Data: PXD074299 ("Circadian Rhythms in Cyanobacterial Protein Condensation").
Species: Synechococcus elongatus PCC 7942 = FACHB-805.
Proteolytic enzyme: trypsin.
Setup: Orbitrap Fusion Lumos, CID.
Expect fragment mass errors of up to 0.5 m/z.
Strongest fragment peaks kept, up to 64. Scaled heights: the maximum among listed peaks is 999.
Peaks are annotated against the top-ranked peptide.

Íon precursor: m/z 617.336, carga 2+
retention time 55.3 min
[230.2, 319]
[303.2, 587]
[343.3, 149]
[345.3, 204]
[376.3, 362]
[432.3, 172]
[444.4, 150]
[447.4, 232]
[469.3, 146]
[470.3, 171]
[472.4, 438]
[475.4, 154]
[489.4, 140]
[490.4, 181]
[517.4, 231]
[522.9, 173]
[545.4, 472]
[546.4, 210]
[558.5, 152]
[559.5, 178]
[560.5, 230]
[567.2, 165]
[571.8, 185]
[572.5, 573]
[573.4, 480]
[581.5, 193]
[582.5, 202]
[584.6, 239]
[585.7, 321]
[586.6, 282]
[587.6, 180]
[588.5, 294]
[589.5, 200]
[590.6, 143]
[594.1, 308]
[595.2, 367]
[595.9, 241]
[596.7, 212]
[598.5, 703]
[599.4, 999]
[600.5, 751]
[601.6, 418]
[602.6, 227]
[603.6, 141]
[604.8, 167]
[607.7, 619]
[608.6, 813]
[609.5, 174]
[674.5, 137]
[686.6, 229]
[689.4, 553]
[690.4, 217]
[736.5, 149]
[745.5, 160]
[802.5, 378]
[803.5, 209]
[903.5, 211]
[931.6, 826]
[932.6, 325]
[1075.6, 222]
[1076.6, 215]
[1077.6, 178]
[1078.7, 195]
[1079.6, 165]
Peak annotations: 303.2 y2; 432.3 y3; 489.4 b3; 545.4 y4; 546.4 y4 13C; 560.5 b4; 608.6 parent-H2O^2; 674.5 y5; 689.4 b5; 690.4 b5 13C; 745.5 y6; 802.5 b6; 803.5 b6 13C; 903.5 y8; 931.6 b7; 932.6 b7 13C
Match: (tmt)-TSAAEIEQR 99%
Elemental formula: C48[13C]4H89N14[15N]O19; Calculated monoisotopic mass: 1232.6564 Da; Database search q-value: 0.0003; From protein: ATPase (Synpcc7942_0947, Q31PP2); Location: 108-116; Protein's organism: Synechococcus elongatus; Measured neutral mass: 1232.657 Da; Residues the ladder does not order: S2-A3, Q8-R9